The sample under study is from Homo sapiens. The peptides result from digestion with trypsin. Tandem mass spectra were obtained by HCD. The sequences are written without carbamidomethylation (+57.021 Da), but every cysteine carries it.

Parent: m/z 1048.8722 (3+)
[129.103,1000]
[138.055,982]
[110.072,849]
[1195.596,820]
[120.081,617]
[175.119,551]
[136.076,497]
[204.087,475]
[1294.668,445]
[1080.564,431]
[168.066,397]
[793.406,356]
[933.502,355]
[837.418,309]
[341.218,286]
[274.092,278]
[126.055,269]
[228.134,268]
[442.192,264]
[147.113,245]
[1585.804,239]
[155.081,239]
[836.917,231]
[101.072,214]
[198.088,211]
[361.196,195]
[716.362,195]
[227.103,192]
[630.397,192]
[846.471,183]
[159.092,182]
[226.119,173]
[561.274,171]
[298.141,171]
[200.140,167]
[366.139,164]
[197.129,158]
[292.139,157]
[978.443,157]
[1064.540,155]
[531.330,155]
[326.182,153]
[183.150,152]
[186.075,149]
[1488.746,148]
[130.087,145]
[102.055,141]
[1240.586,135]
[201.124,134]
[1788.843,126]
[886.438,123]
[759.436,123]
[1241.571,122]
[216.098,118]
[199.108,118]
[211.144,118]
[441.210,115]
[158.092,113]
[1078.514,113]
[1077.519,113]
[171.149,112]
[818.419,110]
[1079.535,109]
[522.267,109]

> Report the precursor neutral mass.
3143.595 Da, the result of (m/z minus 1.00728) times 3.

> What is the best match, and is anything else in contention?
QSKDGAGFLINLIDSPGHVDFSSEVTAALR, probability 99%

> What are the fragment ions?
m/z 110.072: imm(H)
m/z 1195.596: y11
m/z 120.081: imm(F)
m/z 175.119: y1
m/z 1294.668: y12
m/z 1080.564: y10
m/z 793.406: y15^2
m/z 933.502: y9
m/z 837.418: y16^2 13C
m/z 341.218: int. LIN
m/z 228.134: int. IN
m/z 442.192: b4-NH3
m/z 1585.804: y15
m/z 155.081: int. PG
m/z 836.917: y16^2
m/z 101.072: a1
m/z 198.088: b2-H2O
m/z 716.362: y13^2
m/z 630.397: y6
m/z 846.471: y8
m/z 200.140: int. IN-CO
m/z 292.139: int. PGH
m/z 1064.540: y20^2
m/z 531.330: y5
m/z 326.182: b3-H2O
m/z 1488.746: y14
m/z 102.055: imm(E)
m/z 201.124: int. VT
m/z 886.438: b9-H2O
m/z 759.436: y7
m/z 216.098: b2
m/z 441.210: b4-H2O
m/z 158.092: y1-NH3

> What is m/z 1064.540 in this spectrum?
It is y20^2 at m/z 1064.540: the last 20 residues (NLIDSPGHVDFSSEVTAALR), charge 2+.